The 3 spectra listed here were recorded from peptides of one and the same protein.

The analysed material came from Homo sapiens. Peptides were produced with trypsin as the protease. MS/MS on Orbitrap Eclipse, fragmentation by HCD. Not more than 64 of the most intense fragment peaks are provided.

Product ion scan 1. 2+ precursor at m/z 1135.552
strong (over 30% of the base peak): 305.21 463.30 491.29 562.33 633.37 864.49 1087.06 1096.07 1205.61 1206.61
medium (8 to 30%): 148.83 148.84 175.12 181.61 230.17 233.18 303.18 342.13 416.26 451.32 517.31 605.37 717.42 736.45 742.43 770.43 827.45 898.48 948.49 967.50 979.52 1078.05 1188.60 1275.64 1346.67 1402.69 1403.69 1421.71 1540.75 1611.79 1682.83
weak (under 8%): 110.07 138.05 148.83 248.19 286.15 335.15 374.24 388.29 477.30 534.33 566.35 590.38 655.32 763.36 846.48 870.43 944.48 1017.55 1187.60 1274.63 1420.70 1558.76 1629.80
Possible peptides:
1. [+304.2071]-WAAHGAS[+79.9663]PEDFSLTLGAR	99%
Ions assigned:
ion	m/z
imm H	110.07
y1+	175.12
y3-NH3+	286.15
y3+	303.18
whole tag	305.21
internal-PED	342.13
y4+	416.26
a1+	463.30
b1+	491.29
y5+	517.31
a2+	534.33
b2+	562.33
a3+	605.37
b3+	633.37
y7+	717.42
a4+	742.43
b4+	770.43
b5+	827.45
y8-H2O+	846.48
y8+	864.49
b6+	898.48
b7-H3PO4+	967.50
y9+	979.52
y11-H2O+	1187.60
y11-H2O+ isotope	1188.60
y11+	1205.61
y11+ isotope	1206.61
y12-H3PO4+	1274.63
y14-H3PO4+	1402.69

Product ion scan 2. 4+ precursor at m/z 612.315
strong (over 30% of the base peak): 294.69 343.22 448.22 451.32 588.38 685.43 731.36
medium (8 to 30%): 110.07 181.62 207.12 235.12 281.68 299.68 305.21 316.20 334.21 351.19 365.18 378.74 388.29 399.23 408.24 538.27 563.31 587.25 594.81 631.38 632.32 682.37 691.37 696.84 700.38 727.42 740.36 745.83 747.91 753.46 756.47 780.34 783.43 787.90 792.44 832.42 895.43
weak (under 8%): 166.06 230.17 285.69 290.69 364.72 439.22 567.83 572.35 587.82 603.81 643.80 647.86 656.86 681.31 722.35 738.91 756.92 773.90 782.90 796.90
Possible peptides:
1. [+304.2071]-TRS[+79.9663]PS[+79.9663]PTLGESLAPHK[+304.2071]	95%
Ions assigned:
ion	m/z
imm H	110.07
internal-PH-CO	207.12
internal-PH	235.12
b2++	281.68
y2++	294.69
whole tag	305.21
b3-H3PO4++	316.20
y3++	343.22
b4-H3PO4++	364.72
b3++	365.18
y4++	378.74
b5-H3PO4++	448.22
y1+	451.32
y8-NH3++	563.31
b7-H2O++	587.25
p-H3PO4++++	587.82
y2+	588.38
b8-H3PO4++	603.81
b3-H3PO4+	631.38
b9-H3PO4++	632.32
b8-H2O++	643.80
b9++	681.31
y3+	685.43
b10-H3PO4++	696.84
y11++	727.42
b11-H3PO4++	740.36
b10++	745.83
y4+	756.47
b11-H2O++	780.34
b12-H3PO4++	796.90
b13-H3PO4++	832.42
b5-H3PO4+	895.43

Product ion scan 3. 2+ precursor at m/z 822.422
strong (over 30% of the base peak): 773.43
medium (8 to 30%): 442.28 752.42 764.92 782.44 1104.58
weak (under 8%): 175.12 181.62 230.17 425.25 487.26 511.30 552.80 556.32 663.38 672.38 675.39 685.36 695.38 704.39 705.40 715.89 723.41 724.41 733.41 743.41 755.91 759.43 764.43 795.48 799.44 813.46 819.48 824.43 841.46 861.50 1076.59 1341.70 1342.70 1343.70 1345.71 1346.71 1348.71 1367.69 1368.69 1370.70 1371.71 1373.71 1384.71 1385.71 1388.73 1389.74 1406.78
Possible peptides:
1. [+304.2071]-GGHERPPS[+79.9663]PGLR	99%
Ions assigned:
ion	m/z
y1+	175.12
y4-NH3+	425.25
y4+	442.28
y5-H3PO4+	511.30
b8-H3PO4++	552.80
b3+	556.32
b4+	685.36
y7-H3PO4+	705.40
p-H3PO4++	773.43
a5+	813.46
b5-NH3+	824.43
b5+	841.46
y8-H3PO4+	861.50
b8-H3PO4+	1104.58

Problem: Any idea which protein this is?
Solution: Pleckstrin homology-like domain family B member 1 (PHLDB1, Q86UU1).

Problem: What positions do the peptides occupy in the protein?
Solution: GGHERPPSPGLR (317-328), WAAHGASPEDFSLTLGAR (495-512), TRSPSPTLGESLAPHK (516-531).

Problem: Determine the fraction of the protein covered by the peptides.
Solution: Out of 1377 residues, 46; that is 3%.